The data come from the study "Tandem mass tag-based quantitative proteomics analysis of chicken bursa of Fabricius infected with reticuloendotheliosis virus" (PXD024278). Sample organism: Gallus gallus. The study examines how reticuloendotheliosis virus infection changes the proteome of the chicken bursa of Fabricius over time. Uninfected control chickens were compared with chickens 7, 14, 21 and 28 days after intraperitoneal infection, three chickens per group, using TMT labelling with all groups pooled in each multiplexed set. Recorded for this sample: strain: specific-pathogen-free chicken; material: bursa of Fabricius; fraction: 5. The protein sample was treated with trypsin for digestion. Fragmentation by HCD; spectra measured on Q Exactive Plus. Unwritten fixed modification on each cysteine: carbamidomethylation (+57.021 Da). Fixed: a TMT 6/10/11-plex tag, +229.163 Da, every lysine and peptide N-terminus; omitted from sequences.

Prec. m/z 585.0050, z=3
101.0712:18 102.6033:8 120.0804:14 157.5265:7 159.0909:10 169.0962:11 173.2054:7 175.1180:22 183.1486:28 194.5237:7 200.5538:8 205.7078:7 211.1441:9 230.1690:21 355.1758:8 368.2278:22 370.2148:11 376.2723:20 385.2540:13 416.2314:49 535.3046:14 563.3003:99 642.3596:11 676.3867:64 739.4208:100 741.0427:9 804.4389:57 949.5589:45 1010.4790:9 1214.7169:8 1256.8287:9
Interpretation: ADFLQPLPAWPIR
Chance of being right: 99%
Next best: none found
Calculated mass: 1751.9926 Da
Error: +0.3 ppm
Backbone bonds with an ion: 7 of 12
Taxon: Gallus gallus
Peak identities: {"739.4208": "y6+", "563.3003": "b3+", "676.3867": "b4+", "804.4389": "b5+", "416.2314": "b2+", "949.5589": "y8+", "183.1486": "int(PL-CO)", "368.2278": "y3-NH3+", "175.1180": "y1+", "230.1690": "tag ion", "101.0712": "Imm-Q", "120.0804": "Imm-F", "535.3046": "a3+", "385.2540": "y3+", "370.2148": "y6++", "169.0962": "int(PA)", "159.0909": "Imm-W", "211.1441": "int(PL)", "355.1758": "int(PAW)"}